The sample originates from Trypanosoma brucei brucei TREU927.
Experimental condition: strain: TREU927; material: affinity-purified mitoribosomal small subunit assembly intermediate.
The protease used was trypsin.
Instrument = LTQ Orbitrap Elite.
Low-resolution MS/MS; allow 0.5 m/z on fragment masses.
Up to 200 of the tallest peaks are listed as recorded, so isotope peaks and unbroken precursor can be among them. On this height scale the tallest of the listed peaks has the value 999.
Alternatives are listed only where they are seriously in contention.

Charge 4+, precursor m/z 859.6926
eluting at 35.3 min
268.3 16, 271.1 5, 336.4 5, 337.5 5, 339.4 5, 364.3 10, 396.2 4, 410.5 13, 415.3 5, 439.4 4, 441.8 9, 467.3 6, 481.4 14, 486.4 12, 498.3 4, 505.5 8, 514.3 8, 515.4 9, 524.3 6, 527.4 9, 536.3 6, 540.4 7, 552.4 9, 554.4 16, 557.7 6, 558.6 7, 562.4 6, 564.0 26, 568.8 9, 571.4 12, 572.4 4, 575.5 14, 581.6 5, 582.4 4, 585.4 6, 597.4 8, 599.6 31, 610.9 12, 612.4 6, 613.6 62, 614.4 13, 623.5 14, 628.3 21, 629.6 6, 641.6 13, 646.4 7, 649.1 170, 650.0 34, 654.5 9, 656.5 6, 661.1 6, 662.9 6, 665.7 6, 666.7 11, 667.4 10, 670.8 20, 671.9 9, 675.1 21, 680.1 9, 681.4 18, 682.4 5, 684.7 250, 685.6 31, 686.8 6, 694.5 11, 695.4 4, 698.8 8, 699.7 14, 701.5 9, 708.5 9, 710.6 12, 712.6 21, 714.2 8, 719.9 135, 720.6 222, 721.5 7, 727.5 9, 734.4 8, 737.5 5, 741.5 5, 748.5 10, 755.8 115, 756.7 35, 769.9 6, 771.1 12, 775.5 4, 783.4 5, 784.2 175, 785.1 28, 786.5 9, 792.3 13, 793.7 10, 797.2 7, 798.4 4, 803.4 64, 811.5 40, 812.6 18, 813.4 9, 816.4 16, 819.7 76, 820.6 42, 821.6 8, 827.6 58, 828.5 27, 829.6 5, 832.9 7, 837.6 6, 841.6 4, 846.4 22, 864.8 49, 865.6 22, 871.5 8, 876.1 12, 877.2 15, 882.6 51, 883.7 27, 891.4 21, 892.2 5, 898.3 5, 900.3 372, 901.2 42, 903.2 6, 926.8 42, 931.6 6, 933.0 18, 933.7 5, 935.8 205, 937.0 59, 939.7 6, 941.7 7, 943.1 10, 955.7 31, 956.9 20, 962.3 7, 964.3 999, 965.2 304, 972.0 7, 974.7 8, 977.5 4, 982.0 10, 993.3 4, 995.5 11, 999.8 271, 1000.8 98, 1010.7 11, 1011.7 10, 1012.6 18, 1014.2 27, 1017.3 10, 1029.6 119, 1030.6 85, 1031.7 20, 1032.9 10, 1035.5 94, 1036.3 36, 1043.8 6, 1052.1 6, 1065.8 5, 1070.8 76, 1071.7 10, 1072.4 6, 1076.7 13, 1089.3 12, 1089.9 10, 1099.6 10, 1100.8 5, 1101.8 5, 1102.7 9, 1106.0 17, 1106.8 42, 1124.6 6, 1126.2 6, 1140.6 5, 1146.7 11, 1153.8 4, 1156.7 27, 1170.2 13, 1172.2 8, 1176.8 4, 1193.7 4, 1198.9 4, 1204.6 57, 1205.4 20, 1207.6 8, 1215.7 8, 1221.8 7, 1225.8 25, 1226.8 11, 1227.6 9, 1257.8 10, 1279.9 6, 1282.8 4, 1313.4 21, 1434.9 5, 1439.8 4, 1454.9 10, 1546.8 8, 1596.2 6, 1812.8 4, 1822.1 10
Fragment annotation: 649.1 (b17++); 684.7 (b18++ or y22-H2O+++); 719.9 (b19++); 755.8 (b20++); 784.2 (b21++); 803.4 (y26+++); 811.5 (b12); 812.6 (b12 M+1); 819.7 (b22++); 827.6 (y7); 828.5 (y7 M+1); 882.6 (b13); 883.7 (b13 M+1); 900.3 (y18++); 935.8 (y19++); 964.3 (y20++); 999.8 (y21++); 1029.6 (b14); 1030.6 (b14 M+1); 1035.5 (y22++); 1070.8 (y23++); 1156.7 (y10); 1225.8 (b16); 1226.8 (b16 M+1); 1313.4 (y28++)
Candidates, best first:
* GLGGGGGGGAAVAFPVAAAAGAAPSGASATEAEPPKTEKK: 0.99
Modifications: none
Calculated monoisotopic mass: 3434.7430 Da
Error: -0.5 ppm
Bond coverage: 12 of 39
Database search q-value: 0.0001
Organism: Trypanosoma brucei
Observed mass: 3434.741 Da
Order not shown by the fragments: G1-V12, P15-V16, A23-T30, E31-E33, P34-K40